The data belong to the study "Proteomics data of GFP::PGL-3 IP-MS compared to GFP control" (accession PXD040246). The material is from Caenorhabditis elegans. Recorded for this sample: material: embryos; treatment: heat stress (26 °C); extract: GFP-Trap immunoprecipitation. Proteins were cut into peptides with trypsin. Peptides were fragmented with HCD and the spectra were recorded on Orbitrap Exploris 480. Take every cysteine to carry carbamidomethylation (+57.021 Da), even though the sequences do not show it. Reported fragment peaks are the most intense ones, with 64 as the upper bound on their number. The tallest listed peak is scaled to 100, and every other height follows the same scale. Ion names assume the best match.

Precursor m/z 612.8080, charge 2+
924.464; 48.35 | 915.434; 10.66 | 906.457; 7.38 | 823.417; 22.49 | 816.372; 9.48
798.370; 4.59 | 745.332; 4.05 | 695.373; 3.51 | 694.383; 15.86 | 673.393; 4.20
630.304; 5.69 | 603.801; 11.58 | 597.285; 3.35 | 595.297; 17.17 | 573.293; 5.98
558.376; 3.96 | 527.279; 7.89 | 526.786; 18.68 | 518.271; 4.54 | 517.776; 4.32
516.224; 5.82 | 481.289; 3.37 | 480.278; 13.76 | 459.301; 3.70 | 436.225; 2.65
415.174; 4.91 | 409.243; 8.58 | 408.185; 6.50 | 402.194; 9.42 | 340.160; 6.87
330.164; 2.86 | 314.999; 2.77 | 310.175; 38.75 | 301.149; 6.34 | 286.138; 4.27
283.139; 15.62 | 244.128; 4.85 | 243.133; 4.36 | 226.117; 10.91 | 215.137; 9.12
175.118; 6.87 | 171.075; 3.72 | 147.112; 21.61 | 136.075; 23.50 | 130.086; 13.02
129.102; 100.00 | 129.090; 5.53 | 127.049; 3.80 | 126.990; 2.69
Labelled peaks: y(1)-H2O 129.102 | y(1)-NH3 130.086 | immonium Y 136.075 | y(1) 147.112 | int. DK 244.128 | b(3)-H2O 283.139 | int. VDA 286.138 | b(3) 301.149 | y(2) 310.175 | int. TEV 330.164 | b(4) 402.194 | y(3) 409.243 | y(4) 480.278 | y(9)-H2O 2+ 517.776 | y(9)-NH3 2+ 518.271 | y(9) 2+ 526.786 | y(5) 595.297 | p-H2O 2+ 603.801 | b(6) 630.304 | y(6) 694.383 | b(7) 745.332 | b(8)-H2O 798.370 | b(8) 816.372 | y(7) 823.417 | y(8)-H2O 906.457 | b(9) 915.434 | y(8) 924.464
Likeliest peptide: GDKTEVDAVYK (99%)
PTMs: none
Monoisotopic mass: 1223.6034 Da
Explained intensity: 80%
Bond coverage: 9 of 10
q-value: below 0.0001
From protein: K Homology domain-containing protein (vgln-1, Q17832)
Species: Caenorhabditis elegans
Neutral mass: 1223.601 Da